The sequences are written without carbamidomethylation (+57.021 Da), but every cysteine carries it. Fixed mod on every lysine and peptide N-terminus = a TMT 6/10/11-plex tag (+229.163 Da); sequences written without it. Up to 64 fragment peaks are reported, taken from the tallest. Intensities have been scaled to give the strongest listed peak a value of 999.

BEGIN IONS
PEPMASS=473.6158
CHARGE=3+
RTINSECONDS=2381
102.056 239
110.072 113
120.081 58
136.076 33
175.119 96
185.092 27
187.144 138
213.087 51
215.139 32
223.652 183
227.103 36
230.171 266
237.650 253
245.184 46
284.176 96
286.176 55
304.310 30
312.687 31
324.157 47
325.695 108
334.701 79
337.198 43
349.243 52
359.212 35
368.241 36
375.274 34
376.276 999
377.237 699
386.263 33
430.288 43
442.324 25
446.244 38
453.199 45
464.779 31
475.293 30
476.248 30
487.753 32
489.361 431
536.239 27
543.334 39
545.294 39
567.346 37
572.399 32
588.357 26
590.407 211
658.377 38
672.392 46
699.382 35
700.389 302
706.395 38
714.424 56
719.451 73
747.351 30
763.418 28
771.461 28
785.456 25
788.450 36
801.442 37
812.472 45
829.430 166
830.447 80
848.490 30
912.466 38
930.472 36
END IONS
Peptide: FPPEETLK
P(correct): 99%
Not ruled out: none
Mods: only the fixed ones; Chemical formula: C61[13C]8H109N11[15N]2O18; Theoretical neutral mass: 1417.8223 Da; Share of listed intensity explained: 65%; Backbone bonds with an ion: 6 of 7
Annotation: 376.276 y1; 377.237 b1; 489.361 y2; 700.389 b4; 230.171 cleaved tag; 102.056 imm. E; 590.407 y3; 829.430 b5; 187.144 int TL-28; 719.451 y4; 120.081 imm. F; 349.243 a1; 324.157 int PPE; 672.392 a4; 245.184 y2^2+; 453.199 int PPEE; 912.466 b6-18; 930.472 b6; 227.103 int PE; 215.139 int TL; 572.399 y3-18; 848.490 y5

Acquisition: In terms of species, the sample is from Rattus norvegicus. Proteolysis was carried out with trypsin. MS/MS on Q Exactive HF, fragmentation by HCD.